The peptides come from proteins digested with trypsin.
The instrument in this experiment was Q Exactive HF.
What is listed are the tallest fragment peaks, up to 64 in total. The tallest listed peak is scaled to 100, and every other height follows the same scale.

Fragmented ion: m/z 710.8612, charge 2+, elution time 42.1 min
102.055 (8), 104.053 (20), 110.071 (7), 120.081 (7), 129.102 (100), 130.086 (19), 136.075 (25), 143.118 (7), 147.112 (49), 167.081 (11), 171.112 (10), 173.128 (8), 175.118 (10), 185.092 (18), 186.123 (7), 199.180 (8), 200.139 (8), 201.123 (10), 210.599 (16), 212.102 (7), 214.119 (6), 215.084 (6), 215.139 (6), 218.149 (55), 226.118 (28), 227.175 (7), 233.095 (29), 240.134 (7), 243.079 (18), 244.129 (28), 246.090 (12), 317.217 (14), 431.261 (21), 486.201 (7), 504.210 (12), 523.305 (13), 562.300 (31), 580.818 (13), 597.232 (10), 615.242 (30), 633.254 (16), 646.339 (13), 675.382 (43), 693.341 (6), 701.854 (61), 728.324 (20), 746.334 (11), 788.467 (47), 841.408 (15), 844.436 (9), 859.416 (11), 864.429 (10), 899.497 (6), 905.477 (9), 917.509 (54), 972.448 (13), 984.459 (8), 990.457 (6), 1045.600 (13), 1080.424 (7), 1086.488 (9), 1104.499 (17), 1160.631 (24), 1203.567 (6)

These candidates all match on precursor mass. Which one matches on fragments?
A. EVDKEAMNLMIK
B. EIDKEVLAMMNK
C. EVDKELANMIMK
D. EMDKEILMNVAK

D
The counts of b and y ions that match are 2 for A, 2 for B, 2 for C and 20 for D.

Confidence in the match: 99%
Peak labels:
mz,ion
147.112,y(1)+
218.149,y(2)+
317.217,y(3)+
431.261,y(4)+
562.300,y(5)+
675.382,y(6)+
788.467,y(7)+
917.509,y(8)+
1045.600,y(9)+
523.305,y(9)++
1160.631,y(10)+
580.818,y(10)++
646.339,y(11)++
504.210,b(4)+
633.254,b(5)+
746.334,b(6)+
859.416,b(7)+
990.457,b(8)+
1104.499,b(9)+
1203.567,b(10)+
129.102,y(1)-H2O+
130.086,y(1)-NH3+
200.139,y(2)-H2O+
201.123,y(2)-NH3+
899.497,y(8)-H2O+
243.079,b(2)-H2O+
486.201,b(4)-H2O+
615.242,b(5)-H2O+
728.324,b(6)-H2O+
841.408,b(7)-H2O+
972.448,b(8)-H2O+
1086.488,b(9)-H2O+
102.055,a(1)+
233.095,a(2)+
701.854,precursor-H2O++
143.118,internal-VA-CO
171.112,internal-VA
186.123,internal-NV-CO
199.180,internal-IL-CO
214.119,internal-NV
227.175,internal-IL
244.129,internal-DK
246.090,internal-MN
104.053,immonium M